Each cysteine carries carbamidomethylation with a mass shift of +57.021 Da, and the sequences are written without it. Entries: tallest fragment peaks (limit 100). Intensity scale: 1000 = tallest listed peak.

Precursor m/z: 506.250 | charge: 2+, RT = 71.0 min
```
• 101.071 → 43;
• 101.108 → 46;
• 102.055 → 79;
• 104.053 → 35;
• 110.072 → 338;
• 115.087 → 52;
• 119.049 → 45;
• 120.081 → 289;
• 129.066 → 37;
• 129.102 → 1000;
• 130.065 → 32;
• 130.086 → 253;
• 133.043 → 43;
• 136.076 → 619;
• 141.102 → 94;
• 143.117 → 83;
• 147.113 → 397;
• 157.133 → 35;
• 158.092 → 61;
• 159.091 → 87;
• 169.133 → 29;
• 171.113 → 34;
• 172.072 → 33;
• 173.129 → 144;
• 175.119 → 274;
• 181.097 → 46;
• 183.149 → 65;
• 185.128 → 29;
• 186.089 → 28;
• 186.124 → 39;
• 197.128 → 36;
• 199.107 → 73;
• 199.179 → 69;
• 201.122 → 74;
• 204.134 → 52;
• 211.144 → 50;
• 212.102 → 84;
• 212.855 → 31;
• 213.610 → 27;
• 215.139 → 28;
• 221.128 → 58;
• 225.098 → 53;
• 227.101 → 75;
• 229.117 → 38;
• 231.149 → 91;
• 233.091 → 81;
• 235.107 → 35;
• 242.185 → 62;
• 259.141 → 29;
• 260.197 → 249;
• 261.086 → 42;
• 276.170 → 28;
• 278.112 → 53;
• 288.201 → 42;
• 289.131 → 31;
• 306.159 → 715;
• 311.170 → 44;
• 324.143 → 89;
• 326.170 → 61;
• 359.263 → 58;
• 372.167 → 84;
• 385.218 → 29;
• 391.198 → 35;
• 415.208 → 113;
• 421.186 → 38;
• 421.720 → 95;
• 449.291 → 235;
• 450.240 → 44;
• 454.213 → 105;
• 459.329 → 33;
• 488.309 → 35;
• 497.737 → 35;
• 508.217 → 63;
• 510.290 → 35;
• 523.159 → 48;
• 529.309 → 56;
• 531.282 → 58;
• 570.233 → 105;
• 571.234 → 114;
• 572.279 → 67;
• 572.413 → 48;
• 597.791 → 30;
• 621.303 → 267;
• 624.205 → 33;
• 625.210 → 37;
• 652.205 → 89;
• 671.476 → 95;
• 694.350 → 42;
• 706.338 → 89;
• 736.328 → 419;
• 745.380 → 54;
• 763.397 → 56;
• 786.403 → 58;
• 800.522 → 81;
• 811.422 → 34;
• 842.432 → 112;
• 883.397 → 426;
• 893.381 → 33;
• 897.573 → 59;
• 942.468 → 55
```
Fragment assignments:
175.119: y1 +R
306.159: y2 +M
421.186: y3 +D
508.217: y4 +S
621.303: y5 +L
736.328: y6 +D
883.397: y7 +F
276.170: b2 +KF
391.198: b3 +D
706.338: b6 +LSD
158.092: y1-17
289.131: y2-17
259.141: b2-17
101.108: a1
497.737: precursor-17^2+
104.053: immonium M
120.081: immonium F
Plausible peptides:
* KFDLSDMR (0.99)
Modifications: none
Monoisotopic mass: 1010.4855 Da
Backbone bonds with an ion: 7 of 7
Protein's organism: Mus musculus
Stretches of unproven order: none

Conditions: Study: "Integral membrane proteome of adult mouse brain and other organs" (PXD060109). The sample was taken from Mus musculus. The sample: genotype: wild type; material: intestine; extract: integral membrane fraction (carbonate-extracted); time: adult. Protease for the digest: trypsin.